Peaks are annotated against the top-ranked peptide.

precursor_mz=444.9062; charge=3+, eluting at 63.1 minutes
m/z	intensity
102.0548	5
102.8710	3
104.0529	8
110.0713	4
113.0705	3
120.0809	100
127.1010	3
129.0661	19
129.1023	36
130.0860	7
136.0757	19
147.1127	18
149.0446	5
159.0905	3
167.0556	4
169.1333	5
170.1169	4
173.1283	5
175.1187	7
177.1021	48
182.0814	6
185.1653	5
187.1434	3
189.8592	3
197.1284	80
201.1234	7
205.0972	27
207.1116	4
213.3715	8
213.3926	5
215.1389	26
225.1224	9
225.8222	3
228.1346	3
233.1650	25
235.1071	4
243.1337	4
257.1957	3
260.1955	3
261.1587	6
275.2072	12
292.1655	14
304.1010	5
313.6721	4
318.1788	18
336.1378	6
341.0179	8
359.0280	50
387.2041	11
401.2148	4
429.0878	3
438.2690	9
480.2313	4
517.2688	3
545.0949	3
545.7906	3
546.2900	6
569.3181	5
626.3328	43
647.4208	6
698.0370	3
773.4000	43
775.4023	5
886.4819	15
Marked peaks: 120.0809 -> F immonium, 177.1021 -> int(GF-CO), 626.3328 -> y5, 773.4000 -> y6, 129.1023 -> y1-H2O, 205.0972 -> int(GF), 215.1389 -> a2, 233.1650 -> int(FL-CO), 136.0757 -> Y immonium, 147.1127 -> y1, 318.1788 -> int(IGF), 886.4819 -> y7, 292.1655 -> int(YK), 275.2072 -> y2, 387.2041 -> y6(2+), 438.2690 -> y3, 225.1224 -> b2-H2O, 104.0529 -> M immonium, 130.0860 -> y1-NH3, 336.1378 -> int(FGM), 261.1587 -> int(FL), 102.0548 -> a1, 243.1337 -> b2, 313.6721 -> y5(2+), 545.7906 -> y9(2+), 257.1957 -> y2-H2O
Potential peptides:
1. EIGFLFGMYKK, confident, 99%
Formula: C65H97N13O15S
Monoisotopic mass: 1331.6948 Da
Precursor mass error: +1.5 ppm
Cleavages seen: 7 of 10
Order not fixed by the main ion series: E1-I2, G3-F4, G7-M8

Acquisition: Organism of origin: Maribacter sp. MAR_2009_72. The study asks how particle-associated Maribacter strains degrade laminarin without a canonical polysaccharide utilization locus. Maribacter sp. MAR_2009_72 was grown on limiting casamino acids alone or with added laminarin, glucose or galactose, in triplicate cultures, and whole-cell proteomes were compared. Recorded for this sample: strain: MAR_2009_72 (DSM 29384); material: cells; medium: HaHa_100V with 0.3 g/L casamino acids; treatment: galactose; dose: 2 g/L; time: harvest at OD600 0.25. Enzyme used for proteolysis: trypsin. Run on Q Exactive HF, fragmented with HCD.